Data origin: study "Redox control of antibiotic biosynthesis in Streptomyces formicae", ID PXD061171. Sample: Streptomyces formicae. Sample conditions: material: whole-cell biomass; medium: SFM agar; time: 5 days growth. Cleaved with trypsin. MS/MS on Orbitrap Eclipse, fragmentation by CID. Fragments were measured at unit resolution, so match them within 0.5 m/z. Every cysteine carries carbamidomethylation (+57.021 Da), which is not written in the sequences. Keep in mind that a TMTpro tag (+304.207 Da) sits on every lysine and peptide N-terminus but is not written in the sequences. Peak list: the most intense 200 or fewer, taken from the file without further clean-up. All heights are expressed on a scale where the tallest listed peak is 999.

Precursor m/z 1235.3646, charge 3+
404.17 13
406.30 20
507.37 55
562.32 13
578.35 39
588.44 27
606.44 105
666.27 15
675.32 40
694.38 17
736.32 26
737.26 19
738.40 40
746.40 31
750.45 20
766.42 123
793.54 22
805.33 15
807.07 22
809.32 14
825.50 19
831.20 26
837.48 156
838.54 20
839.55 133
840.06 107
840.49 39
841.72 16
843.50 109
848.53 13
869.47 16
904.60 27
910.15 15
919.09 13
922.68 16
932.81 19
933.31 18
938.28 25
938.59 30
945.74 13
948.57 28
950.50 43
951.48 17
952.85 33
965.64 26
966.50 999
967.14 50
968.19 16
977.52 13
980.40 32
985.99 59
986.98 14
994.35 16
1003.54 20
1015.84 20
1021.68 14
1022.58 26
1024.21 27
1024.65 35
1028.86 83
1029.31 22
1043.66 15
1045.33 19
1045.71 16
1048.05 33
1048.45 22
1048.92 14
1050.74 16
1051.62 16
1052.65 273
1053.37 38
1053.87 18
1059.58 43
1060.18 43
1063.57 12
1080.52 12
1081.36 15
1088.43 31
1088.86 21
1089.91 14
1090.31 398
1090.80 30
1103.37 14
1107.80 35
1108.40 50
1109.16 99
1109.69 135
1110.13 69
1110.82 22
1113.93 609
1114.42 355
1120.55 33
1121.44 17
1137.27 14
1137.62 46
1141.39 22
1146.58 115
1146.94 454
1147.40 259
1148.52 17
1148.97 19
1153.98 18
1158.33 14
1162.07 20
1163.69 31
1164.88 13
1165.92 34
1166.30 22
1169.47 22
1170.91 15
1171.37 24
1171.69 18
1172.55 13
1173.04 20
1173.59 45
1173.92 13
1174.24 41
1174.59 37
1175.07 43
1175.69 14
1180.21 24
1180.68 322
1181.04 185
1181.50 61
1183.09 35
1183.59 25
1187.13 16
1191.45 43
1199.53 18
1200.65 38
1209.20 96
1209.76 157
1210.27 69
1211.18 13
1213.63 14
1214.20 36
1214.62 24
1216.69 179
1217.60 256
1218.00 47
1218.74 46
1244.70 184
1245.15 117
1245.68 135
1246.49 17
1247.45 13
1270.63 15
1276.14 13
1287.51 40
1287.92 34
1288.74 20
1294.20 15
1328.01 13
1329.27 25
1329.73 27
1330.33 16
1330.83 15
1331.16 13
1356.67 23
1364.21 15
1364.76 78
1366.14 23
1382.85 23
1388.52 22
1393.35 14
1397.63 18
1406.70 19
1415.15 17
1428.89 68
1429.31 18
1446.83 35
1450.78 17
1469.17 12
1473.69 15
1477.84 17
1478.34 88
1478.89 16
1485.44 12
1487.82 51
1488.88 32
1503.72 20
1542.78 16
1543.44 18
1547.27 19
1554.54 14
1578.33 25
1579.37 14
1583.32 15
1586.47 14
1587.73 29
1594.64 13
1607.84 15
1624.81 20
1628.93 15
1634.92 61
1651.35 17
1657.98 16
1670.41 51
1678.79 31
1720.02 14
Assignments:
578.35,b3
736.32,b5
839.55,b11²⁺
1048.45,y11
1109.16,b17²⁺
1146.58,b9
1209.20,b19²⁺
1216.69,y13
1217.60,a10
1244.70,b20²⁺
1478.34,b26²⁺
1487.82,y16
1488.88,y16 isotope
Hits:
  VSSGTPVITVKPNSAAVEAAPAAGAVEALAVTF	90%
Molecular formula: C154[13C]14H277N37[15N]4O51 | Precursor error: +0.7 ppm | Explained intensity: 13% | Cleavages seen: 9 of 32 | Source protein: Electron transfer flavoprotein, alpha subunit (KY5_0896c, A0A291Q368) | Protein positions: 142-174 | Observed mass: 3703.072 Da | Residues the ladder does not order: V1-S3, G4-T5, P6-T9, V10-K11, P12-V17, E18-A19, P21-A22, A23-V26, E27-F33